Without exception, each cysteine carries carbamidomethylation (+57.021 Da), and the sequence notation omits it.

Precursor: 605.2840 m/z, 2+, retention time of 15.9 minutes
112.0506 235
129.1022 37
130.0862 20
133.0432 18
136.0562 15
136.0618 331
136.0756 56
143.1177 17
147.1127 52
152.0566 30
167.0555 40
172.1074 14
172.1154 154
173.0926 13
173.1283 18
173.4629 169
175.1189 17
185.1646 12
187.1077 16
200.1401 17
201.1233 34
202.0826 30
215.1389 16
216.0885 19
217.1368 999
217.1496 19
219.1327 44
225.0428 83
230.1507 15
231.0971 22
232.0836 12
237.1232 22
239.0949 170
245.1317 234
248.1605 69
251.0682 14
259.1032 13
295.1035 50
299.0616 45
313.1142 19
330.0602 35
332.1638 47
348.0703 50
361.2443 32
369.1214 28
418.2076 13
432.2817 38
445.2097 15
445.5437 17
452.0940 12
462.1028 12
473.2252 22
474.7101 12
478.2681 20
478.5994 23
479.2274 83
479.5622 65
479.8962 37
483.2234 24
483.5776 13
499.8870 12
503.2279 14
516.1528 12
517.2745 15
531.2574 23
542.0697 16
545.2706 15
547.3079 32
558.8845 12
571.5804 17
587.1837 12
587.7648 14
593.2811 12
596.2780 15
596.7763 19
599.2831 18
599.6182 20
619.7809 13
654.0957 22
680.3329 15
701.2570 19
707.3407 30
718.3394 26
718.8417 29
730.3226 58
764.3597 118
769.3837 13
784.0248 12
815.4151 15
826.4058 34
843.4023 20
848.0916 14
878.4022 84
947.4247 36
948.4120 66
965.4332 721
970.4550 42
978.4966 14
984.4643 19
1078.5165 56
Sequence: MISNGCDAITK
Est. probability: 99%
Precursor mass error: +0.4 ppm; Matched intensity: 52%; Bonds covered: 10 of 10; Observed mass: 1208.553 Da; Specificity: one end was not made by the enzyme
Peak labels: 129.1022 y1-H2O, 130.0862 y1-NH3, 133.0432 Imm-C(cam), 147.1127 y1, 173.1283 internal IS-CO, 201.1233 internal IS, 202.0826 internal SN, 215.1389 internal IT, 217.1368 a2, 230.1507 y2-H2O, 245.1317 b2, 248.1605 y2, 259.1032 internal SNG, 332.1638 b3, 361.2443 y3, 432.2817 y4, 474.7101 y9-NH3²⁺, 483.2234 y9²⁺, 503.2279 b5, 547.3079 y5, 596.2780 parent-H2O²⁺, 596.7763 parent-H2O²⁺ 13C, 707.3407 y6, 764.3597 y7, 878.4022 y8, 947.4247 y9-H2O, 948.4120 y9-NH3, 965.4332 y9, 1078.5165 y10

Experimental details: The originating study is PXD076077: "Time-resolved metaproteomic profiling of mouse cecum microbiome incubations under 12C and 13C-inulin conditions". The peptides come from proteins digested with trypsin. The fragmentation method was HCD, and the measurements were made on Orbitrap Fusion.